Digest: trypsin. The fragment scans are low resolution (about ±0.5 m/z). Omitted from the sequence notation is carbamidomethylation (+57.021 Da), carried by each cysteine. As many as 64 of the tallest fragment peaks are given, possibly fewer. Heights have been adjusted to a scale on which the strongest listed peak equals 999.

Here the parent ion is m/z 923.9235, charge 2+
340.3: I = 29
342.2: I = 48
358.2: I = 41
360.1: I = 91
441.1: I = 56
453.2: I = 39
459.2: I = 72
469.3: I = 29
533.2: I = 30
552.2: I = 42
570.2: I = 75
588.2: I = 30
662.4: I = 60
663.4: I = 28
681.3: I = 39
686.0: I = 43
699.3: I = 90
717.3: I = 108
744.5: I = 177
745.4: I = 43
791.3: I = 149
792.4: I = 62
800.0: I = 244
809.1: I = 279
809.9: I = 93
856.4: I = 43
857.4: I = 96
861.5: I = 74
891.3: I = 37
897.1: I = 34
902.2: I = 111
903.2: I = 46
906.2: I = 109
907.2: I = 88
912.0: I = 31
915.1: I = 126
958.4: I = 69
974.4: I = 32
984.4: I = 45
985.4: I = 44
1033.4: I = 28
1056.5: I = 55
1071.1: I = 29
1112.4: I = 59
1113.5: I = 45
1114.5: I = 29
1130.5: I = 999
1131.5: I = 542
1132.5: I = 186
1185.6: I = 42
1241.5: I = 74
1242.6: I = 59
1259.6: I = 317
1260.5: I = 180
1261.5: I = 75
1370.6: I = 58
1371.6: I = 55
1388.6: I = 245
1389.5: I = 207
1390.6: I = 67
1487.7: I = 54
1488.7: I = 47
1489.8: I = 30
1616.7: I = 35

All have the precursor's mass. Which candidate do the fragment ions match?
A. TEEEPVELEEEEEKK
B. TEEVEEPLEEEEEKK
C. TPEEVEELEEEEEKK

Candidate B, TEEVEEPLEEEEEKK.

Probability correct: 0.99
Peaks accounted for: 342.2: b3-H2O, 360.1: b3, 441.1: b4-H2O, 459.2: b4, 533.2: y4, 570.2: b5-H2O, 588.2: b5, 662.4: y5, 663.4: y5+i, 699.3: b6-H2O, 717.3: b6, 744.5: y12²⁺, 791.3: y6, 792.4: y6+i, 800.0: y13-H2O²⁺, 809.1: y13²⁺, 915.1: precursor-H2O²⁺, 1033.4: y8, 1056.5: b9, 1112.4: y9-H2O, 1130.5: y9, 1131.5: y9+i, 1185.6: b10, 1241.5: y10-H2O, 1259.6: y10, 1260.5: y10+i, 1370.6: y11-H2O, 1388.6: y11, 1389.5: y11+i, 1487.7: y12, 1488.7: y12+i, 1616.7: y13